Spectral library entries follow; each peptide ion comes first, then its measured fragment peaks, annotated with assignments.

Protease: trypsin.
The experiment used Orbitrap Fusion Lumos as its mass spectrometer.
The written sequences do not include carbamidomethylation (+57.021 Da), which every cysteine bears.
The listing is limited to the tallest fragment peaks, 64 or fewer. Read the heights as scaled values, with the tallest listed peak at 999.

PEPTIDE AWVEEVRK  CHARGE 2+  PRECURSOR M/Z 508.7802
106.182   15
106.618   16
110.071   89
120.081   20
129.102   132 y1-H2O
130.065   32
132.080   114
136.075   57
143.115   24
147.112   36 y1
147.733   20
149.146   23
159.092   29 immonium W
165.819   21
167.093   26
175.118   62
178.212   36
187.086   258
189.181   22
201.122   46 internal VE-CO
213.099   24
229.117   27 internal VE
230.128   312 a2
244.165   64
248.152   41
258.123   617 b2
258.154   30
258.618   28
266.161   151
272.170   35
272.613   47
292.139   62
303.213   34 y2
308.153   28
310.113   27
357.190   45 b3
376.194   31
380.221   62 y6++
399.865   31
402.282   119 y3
407.167   30
454.689   41
464.748   48 y7-NH3++
473.262   28 y7++
473.761   35
478.687   107
479.181   105
531.322   129 y4
532.261   47
539.258   139
544.224   55
631.339   105
642.353   44 y5-H2O
652.339   131
660.366   633 y5
759.433   999 y6
768.282   27
816.473   33
865.347   124
888.457   52
925.383   256
998.378   93
1015.551   130
ID confidence: firm

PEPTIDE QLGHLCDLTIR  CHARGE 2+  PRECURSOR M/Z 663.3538
102.055   157
110.071   53 immonium H
117.066   58
129.065   75
129.102   80
136.075   58
145.061   212
146.060   90
163.086   48
174.055   127
175.119   254 y1
183.149   48
185.128   41
186.124   43
187.071   95
193.097   50
196.144   54
214.155   49 a2
242.113   45
246.107   40
248.069   45
256.091   54
271.176   56 a3
274.102   222
288.203   561 y2
291.128   51
302.113   86
331.160   42
387.270   101
391.207   86
400.257   41
419.204   96 b4-NH3
502.333   109 y4
514.272   70 y8++
516.314   229
542.783   61 y9++
591.326   69
599.326   43 y10++
631.339   323
643.344   118
654.348   305 prec-H2O++
654.838   258 prec-NH3++
742.378   65
743.395   58
757.370   47
760.382   521
777.392   179 y6
791.443   70
843.427   53
856.492   80
861.430   999
878.470   42
879.480   183
890.475   238 y7
958.444   45
1016.466   74
1027.534   49 y8
1033.494   55
1034.484   163
1038.495   113 b9
1051.502   289
1063.606   43
1065.630   122
1084.557   156 y9
ID confidence: firm